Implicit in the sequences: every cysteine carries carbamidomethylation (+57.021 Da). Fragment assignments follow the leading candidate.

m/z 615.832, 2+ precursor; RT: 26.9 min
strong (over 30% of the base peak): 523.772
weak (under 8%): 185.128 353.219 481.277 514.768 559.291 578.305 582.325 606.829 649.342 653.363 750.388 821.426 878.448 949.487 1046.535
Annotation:
185.128 → b2
353.219 → b4
481.277 → b6
514.768 → y11-H2O^2
523.772 → y11^2
559.291 → y12^2
578.305 → y5
582.325 → b7
606.829 → precursor-H2O^2
649.342 → y6
653.363 → b8
750.388 → y7
821.426 → y8
878.448 → y9
949.487 → y10
1046.535 → y11
Peptide matches:
  LAPAGATAGFQAR (very high, 99%)
Mods: none | Explained intensity: 100% | Precursor neutral mass: 1229.649 Da | Order taken from the database: G9-R13

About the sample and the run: Sample details: run type: standard. The fragments were produced by HCD. Origin: chemical peptide synthesis.